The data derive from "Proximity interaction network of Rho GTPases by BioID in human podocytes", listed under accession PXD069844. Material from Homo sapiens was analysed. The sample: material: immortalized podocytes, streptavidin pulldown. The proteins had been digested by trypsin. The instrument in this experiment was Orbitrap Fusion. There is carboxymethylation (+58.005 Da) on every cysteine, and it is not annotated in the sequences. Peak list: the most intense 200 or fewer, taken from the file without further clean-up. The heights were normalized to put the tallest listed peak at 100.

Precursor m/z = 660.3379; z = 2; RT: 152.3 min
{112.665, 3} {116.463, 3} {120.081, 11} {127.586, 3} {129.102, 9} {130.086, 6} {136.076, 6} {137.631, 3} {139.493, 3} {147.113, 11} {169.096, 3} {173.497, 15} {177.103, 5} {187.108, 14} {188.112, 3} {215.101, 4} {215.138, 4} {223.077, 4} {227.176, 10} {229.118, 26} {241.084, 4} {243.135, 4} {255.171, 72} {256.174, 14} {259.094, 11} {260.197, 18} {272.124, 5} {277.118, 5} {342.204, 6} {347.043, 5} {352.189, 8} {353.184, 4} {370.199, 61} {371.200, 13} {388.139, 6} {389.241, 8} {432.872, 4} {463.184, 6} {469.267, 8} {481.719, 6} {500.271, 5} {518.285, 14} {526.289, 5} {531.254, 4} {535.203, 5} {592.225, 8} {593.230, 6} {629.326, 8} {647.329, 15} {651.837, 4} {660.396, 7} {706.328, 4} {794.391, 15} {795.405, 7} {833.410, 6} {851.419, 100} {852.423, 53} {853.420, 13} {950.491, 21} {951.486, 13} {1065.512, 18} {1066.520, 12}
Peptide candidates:
#1 (+27.99)-ILDVGFEEELK [0.90]
Chemical formula: C60H94N12O21; Calculated mass: 1318.6656 Da; Protein: ATP-dependent RNA helicase DDX18 (DDX18, Q9NVP1); Location: 338-348; Protein's organism: Homo sapiens; Precursor neutral mass: 1318.661 Da
Peak annotations: F immonium (120.08), y(1)-H2O+ (129.10), y(1)-NH3+ (130.09), y(1)+ (147.11), internal EL-CO (215.14), a(2)+ (227.18), internal LD (229.12), internal EE-H2O (241.08), internal EL (243.14), b(2)+ (255.17), b(2)+ iso1 (256.17), internal EE (259.09), y(2)+ (260.20), internal DVG (272.12), internal FE (277.12), a(3)+ (342.20), b(3)-H2O+ (352.19), b(3)+ (370.20), b(3)+ iso1 (371.20), internal EEE (388.14), y(3)+ (389.24), internal GFEE (463.18), b(4)+ (469.27), y(4)-H2O+ (500.27), y(4)+ (518.29), b(5)+ (526.29), internal FEEE (535.20), y(5)+ (647.33), p-NH3++ (651.84), y(6)+ (794.39), y(7)-H2O+ (833.41), y(7)+ (851.42), y(7)+ iso1 (852.42), y(7)+ iso2 (853.42), y(8)+ (950.49), y(8)+ iso1 (951.49), y(9)+ (1065.51), y(9)+ iso1 (1066.52)